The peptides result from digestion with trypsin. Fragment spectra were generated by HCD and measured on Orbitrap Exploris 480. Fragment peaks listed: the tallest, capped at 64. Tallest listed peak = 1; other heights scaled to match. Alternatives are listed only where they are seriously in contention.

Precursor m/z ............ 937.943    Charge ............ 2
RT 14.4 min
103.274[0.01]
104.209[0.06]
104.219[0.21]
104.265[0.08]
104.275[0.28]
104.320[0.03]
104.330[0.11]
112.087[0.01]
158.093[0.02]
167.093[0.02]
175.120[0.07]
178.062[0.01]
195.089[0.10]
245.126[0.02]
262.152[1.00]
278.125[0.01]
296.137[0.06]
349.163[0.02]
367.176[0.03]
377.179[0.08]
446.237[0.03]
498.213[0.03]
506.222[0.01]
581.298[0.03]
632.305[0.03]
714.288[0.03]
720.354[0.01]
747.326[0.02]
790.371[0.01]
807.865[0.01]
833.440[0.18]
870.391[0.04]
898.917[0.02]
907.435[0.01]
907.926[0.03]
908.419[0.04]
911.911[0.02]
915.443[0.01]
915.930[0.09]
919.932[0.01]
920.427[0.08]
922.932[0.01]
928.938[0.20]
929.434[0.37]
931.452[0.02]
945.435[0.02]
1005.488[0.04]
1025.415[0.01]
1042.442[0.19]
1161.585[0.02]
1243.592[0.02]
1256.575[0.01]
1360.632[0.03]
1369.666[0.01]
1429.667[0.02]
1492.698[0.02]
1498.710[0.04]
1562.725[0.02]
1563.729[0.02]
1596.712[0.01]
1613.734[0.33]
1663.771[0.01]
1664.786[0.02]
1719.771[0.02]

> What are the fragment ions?
112.087: imm R-NH3
158.093: y1-NH3
167.093: a2
175.120: y1
195.089: b2
245.126: y2-NH3
262.152: y2
278.125: b3-H2O
296.137: b3
349.163: b4-H2O
367.176: b4
377.179: y3
498.213: b5
506.222: y4
581.298: y10 2+
714.288: b7
720.354: y6
790.371: y14 2+
833.440: y7
870.391: b8
928.938: prec-H2O 2+
929.434: prec-NH3 2+
931.452: y8-NH3
1005.488: y9
1025.415: b10-NH3
1042.442: b10
1161.585: y10
1256.575: b12
1360.632: y12-NH3
1369.666: b13
1498.710: b14
1562.725: y14-NH3
1563.729: y14-NH3 isotope
1596.712: b15-NH3
1613.734: b15
1663.771: y15-NH3
1664.786: y15-NH3 isotope

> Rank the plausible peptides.
#1 GHTAMSERGDLTLEDSR (almost certain, 99%)

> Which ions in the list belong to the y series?
y1, y2, y3, y4, y6, y7, y9, y10 and y14.